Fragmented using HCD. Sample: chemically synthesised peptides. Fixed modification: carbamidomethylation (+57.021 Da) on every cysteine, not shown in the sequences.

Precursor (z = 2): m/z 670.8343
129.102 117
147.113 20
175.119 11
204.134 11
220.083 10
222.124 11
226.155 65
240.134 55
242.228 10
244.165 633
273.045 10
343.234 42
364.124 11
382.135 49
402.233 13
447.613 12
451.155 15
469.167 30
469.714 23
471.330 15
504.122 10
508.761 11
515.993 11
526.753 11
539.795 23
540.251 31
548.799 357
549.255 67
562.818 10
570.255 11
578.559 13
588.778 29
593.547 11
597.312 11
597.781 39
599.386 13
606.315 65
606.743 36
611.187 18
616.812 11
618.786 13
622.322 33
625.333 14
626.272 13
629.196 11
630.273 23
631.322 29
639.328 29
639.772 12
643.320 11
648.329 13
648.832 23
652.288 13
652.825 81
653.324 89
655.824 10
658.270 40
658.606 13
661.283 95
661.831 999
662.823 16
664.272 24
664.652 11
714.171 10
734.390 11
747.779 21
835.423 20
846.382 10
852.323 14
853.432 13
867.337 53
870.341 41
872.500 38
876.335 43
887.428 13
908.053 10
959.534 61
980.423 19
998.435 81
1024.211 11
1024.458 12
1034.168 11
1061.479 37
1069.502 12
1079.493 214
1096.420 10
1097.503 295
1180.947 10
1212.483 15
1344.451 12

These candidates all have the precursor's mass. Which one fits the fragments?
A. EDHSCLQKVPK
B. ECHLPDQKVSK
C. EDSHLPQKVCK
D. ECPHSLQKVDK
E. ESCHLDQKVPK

EDHSCLQKVPK, candidate A. Per candidate, the matched b and y ions number 17 for A, 3 for B, 6 for C, 3 for D and 11 for E.

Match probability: 99%
Annotation: 661.831 prec-H2O^2 | 244.165 y2 | 548.799 y9^2 | 1097.503 b9 | 1079.493 b9-H2O | 129.102 y1-H2O | 998.435 b8 | 549.255 b9^2 | 226.155 y2-H2O | 606.315 y10^2 | 959.534 y8 | 382.135 b3 | 343.234 y3 | 870.341 b7 | 597.781 b10^2 | 872.500 y7 | 540.251 b9-H2O^2 | 469.167 b4 | 588.778 b10-H2O^2 | 539.795 y9-H2O^2 | 147.113 y1 | 980.423 b8-H2O | 611.187 b5-H2O | 471.330 y4 | 451.155 b4-H2O | 852.323 b7-H2O | 599.386 y5 | 1069.502 a9 | 629.196 b5 | 364.124 b3-H2O | 597.312 y10-H2O^2